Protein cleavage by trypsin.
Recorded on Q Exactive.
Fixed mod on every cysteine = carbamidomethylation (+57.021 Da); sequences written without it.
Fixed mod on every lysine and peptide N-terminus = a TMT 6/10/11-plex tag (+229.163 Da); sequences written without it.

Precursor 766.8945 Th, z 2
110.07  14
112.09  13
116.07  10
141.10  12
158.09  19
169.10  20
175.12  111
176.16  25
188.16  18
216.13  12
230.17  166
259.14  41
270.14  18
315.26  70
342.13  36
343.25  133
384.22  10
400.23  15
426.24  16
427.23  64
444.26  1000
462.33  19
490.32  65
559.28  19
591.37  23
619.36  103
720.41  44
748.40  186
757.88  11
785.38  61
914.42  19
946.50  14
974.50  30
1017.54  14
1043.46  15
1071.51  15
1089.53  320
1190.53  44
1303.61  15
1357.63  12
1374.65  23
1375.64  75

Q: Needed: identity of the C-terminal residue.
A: Arginine, i.e. R.

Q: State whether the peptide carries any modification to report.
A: No modifications to list.

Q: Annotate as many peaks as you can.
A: y1 at 175.12 | y4 at 444.26 | y5 at 559.28 | y7 at 785.38 | y8 at 914.42 | y9 at 1043.46 | y10 at 1190.53 | b1 at 343.25 | b2 at 490.32 | b3 at 619.36 | b4 at 748.40 | b6 at 974.50 | b7 at 1089.53 | y1-NH3 at 158.09 | y2-NH3 at 259.14 | y4-H2O at 426.24 | y4-NH3 at 427.23 | b7-H2O at 1071.51 | a1 at 315.26 | a2 at 462.33 | a3 at 591.37 | a4 at 720.41 | a6 at 946.50 | parent-H2O^2 at 757.88 | PA-CO internal at 141.10 | PA internal at 169.10 | PAT internal at 270.14 | PED internal at 342.13 | imm. R-NH3 at 112.09 | whole tag at 230.17

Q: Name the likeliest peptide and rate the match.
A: LFEEPEDPATR
Reliability: confident, 99%
Not ruled out: none found

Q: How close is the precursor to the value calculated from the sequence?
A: Calculation gives m/z 766.8933, hence an error of +1.5 ppm.

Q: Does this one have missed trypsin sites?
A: Count: 0.

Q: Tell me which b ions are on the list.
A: b1, b2, b3, b4, b6 and b7.

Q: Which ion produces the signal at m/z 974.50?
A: The ion observed at m/z 974.50 is b6. It represents the first 6 residues (LFEEPE), charge 1+.